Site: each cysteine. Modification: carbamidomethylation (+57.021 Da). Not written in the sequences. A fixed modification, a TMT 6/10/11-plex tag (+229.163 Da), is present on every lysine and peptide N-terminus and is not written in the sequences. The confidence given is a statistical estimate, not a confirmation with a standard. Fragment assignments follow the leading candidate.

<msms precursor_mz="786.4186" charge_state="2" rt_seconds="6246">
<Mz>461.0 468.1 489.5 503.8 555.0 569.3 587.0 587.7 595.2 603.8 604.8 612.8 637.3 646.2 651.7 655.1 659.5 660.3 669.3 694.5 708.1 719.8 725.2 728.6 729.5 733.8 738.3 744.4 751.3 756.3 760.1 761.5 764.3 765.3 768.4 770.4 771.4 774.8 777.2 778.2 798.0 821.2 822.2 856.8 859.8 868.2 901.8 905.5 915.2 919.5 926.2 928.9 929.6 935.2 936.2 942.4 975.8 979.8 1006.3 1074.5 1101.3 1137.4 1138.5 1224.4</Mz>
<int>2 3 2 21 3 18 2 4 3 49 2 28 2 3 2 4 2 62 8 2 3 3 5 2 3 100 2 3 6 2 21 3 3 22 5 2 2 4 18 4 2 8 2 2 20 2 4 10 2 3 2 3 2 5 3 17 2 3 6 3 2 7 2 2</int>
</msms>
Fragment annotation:
  595.2 b3 +VEH
  708.1 b4 +L
  821.2 b5 +I
  935.2 b6 +N
  1006.3 b7 +A
  503.8 b7^2+
  1137.4 b8 +M
  569.3 b8^2+
  612.8 b9^2+ +S
  669.3 b10^2+ +I
  733.8 b11^2+ +E
  603.8 b9-18^2+
  660.3 b10-18^2+
  777.2 p-18^2+
  822.2 b5 M+1
  936.2 b6 M+1
  1138.5 b8 M+1
Matches: {"VEHLINAMSIES": "confident"}
Monoisotopic mass: 1570.8228 Da
Protein's organism: Mus musculus
Measured neutral mass: 1570.823 Da
Residues the ladder does not order: V1-H3

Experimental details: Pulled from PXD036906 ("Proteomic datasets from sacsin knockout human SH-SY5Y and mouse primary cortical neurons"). Taxon: Mus musculus. Digested with trypsin. Peptide fragmentation: CID. Fragment m/z values are accurate only to about 0.5.